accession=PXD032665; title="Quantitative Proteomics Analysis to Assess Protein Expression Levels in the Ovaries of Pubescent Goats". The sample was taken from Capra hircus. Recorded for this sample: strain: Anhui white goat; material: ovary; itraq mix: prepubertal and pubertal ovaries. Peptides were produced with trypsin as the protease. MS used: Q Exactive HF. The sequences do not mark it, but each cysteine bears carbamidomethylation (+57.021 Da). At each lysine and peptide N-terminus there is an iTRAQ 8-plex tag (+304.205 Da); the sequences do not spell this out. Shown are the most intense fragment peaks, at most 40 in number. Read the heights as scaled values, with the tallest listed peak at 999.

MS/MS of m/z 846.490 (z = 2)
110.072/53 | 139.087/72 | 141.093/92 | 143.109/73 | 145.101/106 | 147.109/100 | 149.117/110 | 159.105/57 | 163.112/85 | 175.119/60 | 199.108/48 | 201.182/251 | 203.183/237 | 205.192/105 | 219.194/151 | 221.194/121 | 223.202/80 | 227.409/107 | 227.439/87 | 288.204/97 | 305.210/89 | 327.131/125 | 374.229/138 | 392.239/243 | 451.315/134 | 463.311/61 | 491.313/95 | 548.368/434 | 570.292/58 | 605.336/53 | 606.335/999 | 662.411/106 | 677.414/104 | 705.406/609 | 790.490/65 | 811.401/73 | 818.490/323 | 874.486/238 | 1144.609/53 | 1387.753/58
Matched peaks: y1 +K 451.315, y2 +P 548.368, y3 +N 662.411, y5 +PD 874.486, b1 +S 392.239, b2 +V 491.313, b3 +D 606.335, b4 +V 705.406, b5 +I 818.490, b8 +PDN 1144.609, a2 463.311, a4 677.414, a5 790.490, internal PDN 327.131, intact tag 305.210
Hits:
- SVDVIPDNPK, 99%
Mods: only the fixed ones | Monoisotopic mass: 1690.9715 Da | Explained intensity: 60% | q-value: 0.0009 | Protein: F-actin-capping protein subunit beta (A0A8C2S4N0) | Residues the ladder does not order: P6-D7